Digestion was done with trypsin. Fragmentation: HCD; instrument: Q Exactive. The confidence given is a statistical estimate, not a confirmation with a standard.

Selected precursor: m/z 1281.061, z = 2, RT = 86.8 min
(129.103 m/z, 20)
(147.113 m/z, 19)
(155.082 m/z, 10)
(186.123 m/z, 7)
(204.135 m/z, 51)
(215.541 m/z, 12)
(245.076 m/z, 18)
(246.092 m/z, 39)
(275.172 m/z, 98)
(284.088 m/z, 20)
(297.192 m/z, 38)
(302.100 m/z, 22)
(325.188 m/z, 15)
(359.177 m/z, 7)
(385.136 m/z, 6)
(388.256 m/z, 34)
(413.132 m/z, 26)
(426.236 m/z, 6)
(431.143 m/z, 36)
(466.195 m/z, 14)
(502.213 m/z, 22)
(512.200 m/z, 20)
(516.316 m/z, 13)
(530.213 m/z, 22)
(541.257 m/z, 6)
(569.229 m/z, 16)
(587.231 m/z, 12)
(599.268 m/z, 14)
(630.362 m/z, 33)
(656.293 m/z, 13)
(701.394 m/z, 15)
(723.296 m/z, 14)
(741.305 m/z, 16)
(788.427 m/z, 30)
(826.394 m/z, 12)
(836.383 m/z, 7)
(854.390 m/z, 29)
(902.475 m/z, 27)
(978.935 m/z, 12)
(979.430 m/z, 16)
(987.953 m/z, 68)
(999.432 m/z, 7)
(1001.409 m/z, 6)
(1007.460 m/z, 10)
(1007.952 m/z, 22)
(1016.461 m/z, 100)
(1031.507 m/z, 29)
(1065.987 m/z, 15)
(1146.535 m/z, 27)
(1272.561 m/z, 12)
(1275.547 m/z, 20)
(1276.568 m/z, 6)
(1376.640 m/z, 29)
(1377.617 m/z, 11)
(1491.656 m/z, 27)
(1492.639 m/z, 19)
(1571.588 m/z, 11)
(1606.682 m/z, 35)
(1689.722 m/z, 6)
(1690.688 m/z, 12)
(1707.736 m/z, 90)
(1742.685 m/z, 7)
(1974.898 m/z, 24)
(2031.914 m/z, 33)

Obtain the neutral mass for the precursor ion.
Neutral mass: 2560.107 Da; formula: (m/z − 1.00728) × 2.

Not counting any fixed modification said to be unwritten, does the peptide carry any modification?
No modifications to list.

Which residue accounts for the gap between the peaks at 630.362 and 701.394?
The peaks are 71.032 apart, matching alanine (A) with residue mass 71.037.

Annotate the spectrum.
m/z 147.113: y1
m/z 204.135: y2
m/z 275.172: y3
m/z 388.256: y4
m/z 516.316: y5
m/z 630.362: y6
m/z 701.394: y7
m/z 788.427: y8
m/z 902.475: y9
m/z 1031.507: y10
m/z 1146.535: y11
m/z 1376.640: y13
m/z 1491.656: y14
m/z 1606.682: y15
m/z 1707.736: y16
m/z 1974.898: y19
m/z 987.953: y19++
m/z 2031.914: y20
m/z 1016.461: y20++
m/z 1065.987: y21++
m/z 302.100: b3
m/z 431.143: b4
m/z 530.213: b5
m/z 587.231: b6
m/z 741.305: b8
m/z 854.390: b9
m/z 129.103: y1-H2O
m/z 186.123: y2-H2O
m/z 1689.722: y16-H2O
m/z 1690.688: y16-NH3
m/z 978.935: y19-H2O++
m/z 979.430: y19-NH3++
m/z 1007.460: y20-H2O++
m/z 1007.952: y20-NH3++
m/z 284.088: b3-H2O
m/z 413.132: b4-H2O
m/z 512.200: b5-H2O
m/z 569.229: b6-H2O
m/z 723.296: b8-H2O
m/z 836.383: b9-H2O
m/z 502.213: a5
m/z 826.394: a9
m/z 1272.561: p-NH3++
m/z 155.082: int GP
m/z 245.076: int DE
m/z 325.188: int GPGI
m/z 599.268: int PGITDD

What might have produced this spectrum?
  EGDEVGPGITDDTEDENSANQIAGK (0.99)

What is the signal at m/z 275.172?
m/z 275.172 is assigned as y3, that is, the last 3 residues (AGK), charge 1+.

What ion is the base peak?
m/z 1016.461 is due to y20++, that is, the last 20 residues (GPGITDDTEDENSANQIAGK), charge 2+.

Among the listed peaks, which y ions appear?
y1, y2, y3, y4, y5, y6, y7, y8, y9, y10, y11, y13, y14, y15, y16, y19, y20 and y21.